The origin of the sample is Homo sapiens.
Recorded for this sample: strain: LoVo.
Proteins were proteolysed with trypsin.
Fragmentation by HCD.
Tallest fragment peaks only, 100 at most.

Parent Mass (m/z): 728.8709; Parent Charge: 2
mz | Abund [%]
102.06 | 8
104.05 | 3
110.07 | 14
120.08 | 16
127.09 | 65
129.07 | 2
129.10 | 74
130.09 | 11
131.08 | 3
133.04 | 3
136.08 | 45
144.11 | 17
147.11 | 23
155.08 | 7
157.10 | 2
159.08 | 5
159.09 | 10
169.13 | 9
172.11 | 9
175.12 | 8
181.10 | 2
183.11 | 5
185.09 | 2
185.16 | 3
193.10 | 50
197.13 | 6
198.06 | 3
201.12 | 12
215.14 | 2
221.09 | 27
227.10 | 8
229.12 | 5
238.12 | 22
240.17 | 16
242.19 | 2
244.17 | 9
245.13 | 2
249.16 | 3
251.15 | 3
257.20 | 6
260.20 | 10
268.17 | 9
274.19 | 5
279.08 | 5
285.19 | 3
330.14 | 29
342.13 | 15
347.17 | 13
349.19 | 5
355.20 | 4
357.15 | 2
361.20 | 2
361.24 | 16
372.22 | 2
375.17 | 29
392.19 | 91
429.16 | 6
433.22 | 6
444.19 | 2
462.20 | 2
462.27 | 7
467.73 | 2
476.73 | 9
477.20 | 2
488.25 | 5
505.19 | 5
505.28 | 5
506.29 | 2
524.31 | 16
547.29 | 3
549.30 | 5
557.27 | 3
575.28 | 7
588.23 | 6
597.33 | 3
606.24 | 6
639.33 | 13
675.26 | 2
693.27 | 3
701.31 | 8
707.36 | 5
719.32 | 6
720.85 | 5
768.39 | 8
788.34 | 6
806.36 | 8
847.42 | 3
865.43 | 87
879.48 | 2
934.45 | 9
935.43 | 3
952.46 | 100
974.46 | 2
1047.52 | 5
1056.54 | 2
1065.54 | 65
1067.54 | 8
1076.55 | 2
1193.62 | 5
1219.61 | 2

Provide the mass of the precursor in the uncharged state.
1455.727 Da, the result of (m/z minus 1.00728) times 2.

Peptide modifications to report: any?
Yes, it is modified: carbamylation on the N-terminus.

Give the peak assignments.
147.11  y1
260.20  y2
361.24  y3
524.31  y4
639.33  y5
865.43  y7
433.22  y7(2+)
952.46  y8
476.73  y8(2+)
1065.54  y9
597.33  y10(2+)
392.19  b3
505.28  b4
129.10  y1-H2O
130.09  y1-NH3
242.19  y2-H2O
506.29  y4-H2O
847.42  y7-H2O
934.45  y8-H2O
935.43  y8-NH3
467.73  y8-H2O(2+)
1047.52  y9-H2O
375.17  b3-NH3
488.25  b4-NH3
575.28  b5-NH3
157.10  internal SP-CO
183.11  internal LS-H2O
185.09  internal SP
197.13  internal TL-H2O
201.12  internal LS
215.14  internal TL
227.10  internal PE
342.13  internal PED
429.16  internal SPED
505.19  internal PEDY
606.24  internal PEDYT
719.32  internal PEDYTL
102.06  immonium E
136.08  immonium Y

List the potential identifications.
[Carbamyl]-GYKLSPEDYTLK - fairly confident